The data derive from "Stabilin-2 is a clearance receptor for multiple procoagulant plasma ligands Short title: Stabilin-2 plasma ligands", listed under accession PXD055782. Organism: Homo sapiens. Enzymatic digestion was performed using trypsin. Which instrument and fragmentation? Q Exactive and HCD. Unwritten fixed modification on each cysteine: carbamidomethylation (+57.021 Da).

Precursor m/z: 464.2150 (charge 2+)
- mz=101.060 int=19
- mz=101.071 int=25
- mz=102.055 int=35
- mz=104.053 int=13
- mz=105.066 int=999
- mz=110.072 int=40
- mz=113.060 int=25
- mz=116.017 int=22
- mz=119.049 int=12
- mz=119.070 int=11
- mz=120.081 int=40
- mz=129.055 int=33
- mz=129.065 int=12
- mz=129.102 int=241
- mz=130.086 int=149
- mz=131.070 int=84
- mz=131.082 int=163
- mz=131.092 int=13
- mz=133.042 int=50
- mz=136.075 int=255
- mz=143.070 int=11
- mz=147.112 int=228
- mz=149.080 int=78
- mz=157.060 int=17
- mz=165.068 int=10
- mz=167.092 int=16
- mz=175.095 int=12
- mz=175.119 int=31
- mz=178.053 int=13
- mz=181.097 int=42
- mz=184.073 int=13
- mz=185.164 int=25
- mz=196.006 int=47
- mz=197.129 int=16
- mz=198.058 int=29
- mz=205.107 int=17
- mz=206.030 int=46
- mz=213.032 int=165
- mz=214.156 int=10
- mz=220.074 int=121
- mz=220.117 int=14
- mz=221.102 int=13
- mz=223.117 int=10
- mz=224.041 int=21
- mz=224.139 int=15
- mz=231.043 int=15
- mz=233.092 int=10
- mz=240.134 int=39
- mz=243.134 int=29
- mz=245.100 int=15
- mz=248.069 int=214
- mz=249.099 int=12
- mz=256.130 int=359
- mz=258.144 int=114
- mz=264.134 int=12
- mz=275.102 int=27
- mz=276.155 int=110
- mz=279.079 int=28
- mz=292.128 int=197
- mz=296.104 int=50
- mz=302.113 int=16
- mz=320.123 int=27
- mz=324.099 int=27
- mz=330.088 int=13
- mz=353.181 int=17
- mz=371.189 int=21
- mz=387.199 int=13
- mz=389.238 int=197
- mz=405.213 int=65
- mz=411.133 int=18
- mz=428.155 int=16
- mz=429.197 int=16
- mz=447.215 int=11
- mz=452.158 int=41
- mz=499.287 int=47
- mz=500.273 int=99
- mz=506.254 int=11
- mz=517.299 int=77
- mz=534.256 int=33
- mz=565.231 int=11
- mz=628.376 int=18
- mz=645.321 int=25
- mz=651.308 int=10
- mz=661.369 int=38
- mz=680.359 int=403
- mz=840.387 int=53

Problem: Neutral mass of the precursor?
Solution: A neutral mass of 926.415 Da follows from (m/z − 1.00728) × 2.

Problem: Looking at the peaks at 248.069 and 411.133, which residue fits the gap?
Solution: The separation is 163.064, consistent with tyrosine (Y) at residue mass 163.063.

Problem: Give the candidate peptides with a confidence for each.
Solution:
  SCYQLEK, 99%

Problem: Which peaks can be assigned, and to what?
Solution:
101.071,Imm-Q
102.055,Imm-E
129.102,y1-18
130.086,y1-17
133.042,Imm-C(cam)
136.075,Imm-Y
147.112,y1
220.074,a2
248.069,b2
258.144,y2-18
276.155,y2
353.181,internal QLE-18
371.189,internal QLE
389.238,y3
405.213,internal YQL
411.133,b3
452.158,internal CYQ
499.287,y4-18
500.273,y4-17
517.299,y4
534.256,internal YQLE
680.359,y5
840.387,y6

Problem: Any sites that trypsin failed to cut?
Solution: No missed sites.